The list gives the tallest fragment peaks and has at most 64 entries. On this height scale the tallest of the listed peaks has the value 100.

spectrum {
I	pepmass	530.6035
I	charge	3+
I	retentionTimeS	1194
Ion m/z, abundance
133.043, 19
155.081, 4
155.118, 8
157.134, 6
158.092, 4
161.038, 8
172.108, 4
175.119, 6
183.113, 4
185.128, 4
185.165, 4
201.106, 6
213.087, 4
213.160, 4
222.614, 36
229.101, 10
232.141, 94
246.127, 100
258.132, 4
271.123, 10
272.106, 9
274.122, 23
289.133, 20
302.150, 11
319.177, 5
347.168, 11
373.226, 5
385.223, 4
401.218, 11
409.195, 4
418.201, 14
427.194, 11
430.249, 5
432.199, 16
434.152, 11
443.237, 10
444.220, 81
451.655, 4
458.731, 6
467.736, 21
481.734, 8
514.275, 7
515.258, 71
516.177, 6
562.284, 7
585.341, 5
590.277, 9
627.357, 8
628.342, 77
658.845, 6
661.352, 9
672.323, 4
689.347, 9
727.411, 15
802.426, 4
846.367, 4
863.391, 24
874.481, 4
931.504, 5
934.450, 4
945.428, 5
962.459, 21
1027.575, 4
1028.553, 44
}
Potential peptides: {"C[Carbamidomethyl]IC[Carbamidomethyl]KPGFVLAPN[Deamidated]GR": "high, 99%"}
Molecular formula: C69H112N20O19S2
Monoisotopic mass: 1588.7854 Da
Precursor mass error: +2.1 ppm
Explained intensity: 79%
Bonds covered: 12 of 13
Species: Homo sapiens
Residues the ladder does not order: C1-I2
Matched peaks:
a1: 133.043
int(PG): 155.081
int(LA-CO): 157.134
y1-NH3: 158.092
y1: 175.119
int(LA): 185.128
int(VL-CO): 185.165
int(PN[Deamidated]): 213.087
int(VL): 213.160
y4(2+): 222.614
y2: 232.141
a2: 246.127
y5(2+): 258.132
b2: 274.122
int(C[Carbamidomethyl]K): 289.133
int(PGF): 302.150
y3: 347.168
int(PGFV): 401.218
y4-NH3: 427.194
int(KPGF): 430.249
b7(2+): 432.199
b3: 434.152
y4: 444.220
b8(2+): 481.734
y5: 515.258
int(PGFVLA): 585.341
y6: 628.342
y12(2+): 658.845
y7: 727.411
b7-NH3: 846.367
b7: 863.391
y8: 874.481
y9: 931.504
b8-NH3: 945.428
b8: 962.459
y10: 1028.553

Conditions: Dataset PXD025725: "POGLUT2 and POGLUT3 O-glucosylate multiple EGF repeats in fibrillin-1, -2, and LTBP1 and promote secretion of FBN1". Sampled organism(s): Homo sapiens. Recorded for this sample: strain: HEK293T; material: recombinant protein purified from conditioned medium; genotype: wild type; protein: FBN2 N-terminal fragment. Digestion of the proteins employed trypsin. Peptides were fragmented with HCD and the spectra were recorded on Q Exactive.